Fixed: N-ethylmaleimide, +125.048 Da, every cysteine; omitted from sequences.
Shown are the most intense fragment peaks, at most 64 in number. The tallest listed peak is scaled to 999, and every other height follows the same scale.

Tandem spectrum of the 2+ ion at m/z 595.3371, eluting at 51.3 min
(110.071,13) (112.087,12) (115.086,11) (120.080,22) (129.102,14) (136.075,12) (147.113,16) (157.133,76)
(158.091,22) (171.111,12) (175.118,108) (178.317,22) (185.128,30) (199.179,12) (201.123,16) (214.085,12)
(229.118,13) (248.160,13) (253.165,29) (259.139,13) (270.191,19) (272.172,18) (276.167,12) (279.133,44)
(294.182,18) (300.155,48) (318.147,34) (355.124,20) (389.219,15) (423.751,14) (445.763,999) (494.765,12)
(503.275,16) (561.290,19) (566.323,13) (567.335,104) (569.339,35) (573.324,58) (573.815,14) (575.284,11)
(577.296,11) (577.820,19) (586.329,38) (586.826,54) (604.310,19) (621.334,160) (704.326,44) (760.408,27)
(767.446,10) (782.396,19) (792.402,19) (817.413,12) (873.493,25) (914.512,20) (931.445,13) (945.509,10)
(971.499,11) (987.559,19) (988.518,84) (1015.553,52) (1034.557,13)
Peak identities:
175.12  y1 +R
276.17  y2 +T
621.33  y5 +PTF
389.22  y6++ +R
445.76  y7++ +L
503.28  y8++ +D
185.13  b2 +AL
300.16  b3 +D
569.34  b5 +LR
767.45  b7 +PT
914.51  b8 +F
1015.55  b9 +T
158.09  y1-NH3
259.14  y2-NH3
604.31  y5-NH3
760.41  y6-NH3
873.49  y7-NH3
988.52  y8-NH3
494.77  y8-NH3++
157.13  a2
987.56  a9
586.33  parent-H2O++
586.83  parent-NH3++
201.12  internal-LD-CO
229.12  internal-LD
270.19  internal-LR
112.09  Imm-R-NH3
120.08  Imm-F
Match: ALDLRPTFTR
Estimated confidence: 99%
Mods: none | Molecular formula: C53H88N16O15 | Monoisotopic mass: 1188.6615 Da | Mass error: -1.6 ppm | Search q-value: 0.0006 | Precursor neutral mass: 1188.660 Da | Order not fixed by the main ion series: A1-L2, P6-T7

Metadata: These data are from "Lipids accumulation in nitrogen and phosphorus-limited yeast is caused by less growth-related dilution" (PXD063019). The study's record names Yarrowia lipolytica and Rhodotorula toruloides. Sample details: strain: IFO0880; material: cells; method: label-free data-dependent acquisition, Orbitrap Fusion Lumos. Cleavage enzyme: trypsin. Fragmentation | HCD.